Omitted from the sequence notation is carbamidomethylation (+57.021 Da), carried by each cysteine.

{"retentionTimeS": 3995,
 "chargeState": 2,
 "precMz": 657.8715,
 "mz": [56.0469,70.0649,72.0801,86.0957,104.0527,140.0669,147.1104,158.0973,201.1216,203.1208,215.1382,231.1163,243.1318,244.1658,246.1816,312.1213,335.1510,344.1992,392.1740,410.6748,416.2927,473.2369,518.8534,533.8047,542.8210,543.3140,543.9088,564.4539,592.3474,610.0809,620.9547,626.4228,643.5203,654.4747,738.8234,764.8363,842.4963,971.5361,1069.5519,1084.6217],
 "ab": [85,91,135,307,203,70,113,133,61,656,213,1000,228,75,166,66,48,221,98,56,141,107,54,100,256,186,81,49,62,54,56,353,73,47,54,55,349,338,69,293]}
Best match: MVIESEPIGIVK, firm, 99%
Molecular formula: C59H103N13O18S
Explained intensity: 79%
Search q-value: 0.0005
Taxon: Haloferax mediterranei
Fragment assignments:
70.0649 → immonium P
72.0801 → immonium V
86.0957 → immonium L/I
104.0527 → immonium M
147.1104 → y1+
203.1208 → a2+
215.1382 → internal-IE-CO
231.1163 → b2+
243.1318 → internal-IE
246.1816 → y2+
344.1992 → b3+
416.2927 → y4+
473.2369 → b4+
533.8047 → y10-H2O++
542.8210 → y10++
592.3474 → y11++
626.4228 → y6+
842.4963 → y8+
971.5361 → y9+
1069.5519 → b10+
1084.6217 → y10+

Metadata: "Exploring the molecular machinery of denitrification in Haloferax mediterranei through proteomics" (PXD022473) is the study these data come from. Organism: Haloferax mediterranei ATCC 33500. Conditions of this sample: strain: R-4 (ATCC 33500); material: membrane fraction (detergent micelles); genotype: wild type; treatment: anaerobic with 50 mM nitrate (denitrifying); time: 6 days anaerobic incubation; medium: 20% salt water with 0.5% yeast extract; extract: Triton X-100 solubilised membrane proteins; method: reversed-phase peptide LC, positive ESI QTOF, Auto MS/MS. enzyme=trypsin. Fragmented using CID.